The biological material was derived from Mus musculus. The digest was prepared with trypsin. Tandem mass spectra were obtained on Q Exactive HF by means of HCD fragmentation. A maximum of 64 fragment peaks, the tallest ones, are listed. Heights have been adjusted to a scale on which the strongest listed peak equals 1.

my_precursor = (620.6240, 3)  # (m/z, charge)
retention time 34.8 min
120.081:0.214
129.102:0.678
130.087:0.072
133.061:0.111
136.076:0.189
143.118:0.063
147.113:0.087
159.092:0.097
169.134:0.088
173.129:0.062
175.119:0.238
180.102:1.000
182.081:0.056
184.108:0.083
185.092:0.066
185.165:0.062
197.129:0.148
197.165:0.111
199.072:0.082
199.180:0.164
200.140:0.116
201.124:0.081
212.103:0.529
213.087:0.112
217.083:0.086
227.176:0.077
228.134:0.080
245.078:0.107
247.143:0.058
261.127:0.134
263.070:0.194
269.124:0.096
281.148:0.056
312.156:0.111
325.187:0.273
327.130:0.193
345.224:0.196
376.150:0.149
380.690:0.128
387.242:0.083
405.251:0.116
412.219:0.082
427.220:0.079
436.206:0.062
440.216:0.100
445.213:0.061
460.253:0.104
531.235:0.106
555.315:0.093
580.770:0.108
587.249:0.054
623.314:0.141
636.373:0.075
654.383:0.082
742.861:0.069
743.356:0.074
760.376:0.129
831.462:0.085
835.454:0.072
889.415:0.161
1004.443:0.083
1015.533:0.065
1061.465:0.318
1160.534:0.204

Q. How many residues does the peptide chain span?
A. 16 amino acid residues.

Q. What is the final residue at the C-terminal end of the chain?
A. Arginine, symbol R.

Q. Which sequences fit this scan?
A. IM[Oxidation]DPNIVGN[Deamidated]EHYDVAR
Assignment confidence: 99%

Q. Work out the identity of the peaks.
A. Imm-Y at 136.076, y1+ at 175.119, b2-CH4SO+ at 197.129, b2+ at 261.127, b3-CH4SO+ at 312.156, PNI internal at 325.187, DPN internal at 327.130, y3+ at 345.224, b3+ at 376.150, y6++ at 380.690, y7-H2O++ at 436.206, DPNI internal at 440.216, y7++ at 445.213, y4+ at 460.253, y9++ at 531.235, y10++ at 580.770, b5+ at 587.249, y5+ at 623.314, y13++ at 742.861, y13++ 13C at 743.356, y6+ at 760.376, y7+ at 889.415, y8+ at 1004.443, y9+ at 1061.465, y10+ at 1160.534

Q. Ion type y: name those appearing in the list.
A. y1, y3, y4, y5, y6, y7, y8, y9, y10 and y13.

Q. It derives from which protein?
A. ATP synthase F(1) complex catalytic subunit beta, mitochondrial (Atp5f1b, P56480), residues 407 to 422.

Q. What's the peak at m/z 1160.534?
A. The signal at m/z 1160.534 is annotated y10+: the last 10 residues (VGNEHYDVAR), charge 1+.